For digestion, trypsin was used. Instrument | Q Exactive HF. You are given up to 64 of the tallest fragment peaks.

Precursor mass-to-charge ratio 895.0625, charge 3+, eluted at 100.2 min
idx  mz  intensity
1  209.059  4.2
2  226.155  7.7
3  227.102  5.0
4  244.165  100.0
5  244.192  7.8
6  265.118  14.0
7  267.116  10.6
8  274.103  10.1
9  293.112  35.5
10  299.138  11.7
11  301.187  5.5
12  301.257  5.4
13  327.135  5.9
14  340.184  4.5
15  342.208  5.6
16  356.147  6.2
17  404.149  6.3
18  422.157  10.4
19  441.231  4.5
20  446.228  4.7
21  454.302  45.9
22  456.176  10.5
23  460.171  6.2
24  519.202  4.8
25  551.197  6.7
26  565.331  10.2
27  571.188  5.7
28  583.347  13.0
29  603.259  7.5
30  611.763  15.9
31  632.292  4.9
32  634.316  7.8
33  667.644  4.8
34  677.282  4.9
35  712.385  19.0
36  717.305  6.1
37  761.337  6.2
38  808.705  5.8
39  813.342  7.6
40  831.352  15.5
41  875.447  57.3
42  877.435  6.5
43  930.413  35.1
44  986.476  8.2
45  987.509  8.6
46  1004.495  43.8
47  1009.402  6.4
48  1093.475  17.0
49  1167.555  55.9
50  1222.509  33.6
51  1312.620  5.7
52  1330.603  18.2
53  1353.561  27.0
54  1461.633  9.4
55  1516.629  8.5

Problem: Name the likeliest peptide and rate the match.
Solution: SADADEKNVYEMYYEYEEPIPK [0.99]

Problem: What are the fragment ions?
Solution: y2-H2O (226.155), int. EP (227.102), y2 (244.165), int. YE-CO (265.118), b3 (274.103), int. YE (293.112), int. YY-CO (299.138), int. YY (327.135), int. EPI (340.184), int. EEP (356.147), int. EYE (422.157), y4 (454.302), int. YYE (456.176), b5 (460.171), int. EYEE (551.197), y5-H2O (565.331), y5 (583.347), b11-NH3 2+ (603.259), b11 2+ (611.763), b12 2+ (677.282), y6 (712.385), b7 (717.305), b8-H2O (813.342), b8 (831.352), y7 (875.447), b9 (930.413), y8-H2O (986.476), y8 (1004.495), b10 (1093.475), y9 (1167.555), b11 (1222.509), y10-H2O (1312.620), y10 (1330.603), b12 (1353.561), b13 (1516.629)

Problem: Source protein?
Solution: RNA helicase (BATR1942_21115, A0ABM5M4F1), residues 199 to 220.

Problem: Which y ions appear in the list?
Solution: y2, y4, y5, y6, y7, y8, y9 and y10.

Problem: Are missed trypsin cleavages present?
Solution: Count: 1. Location: after K7.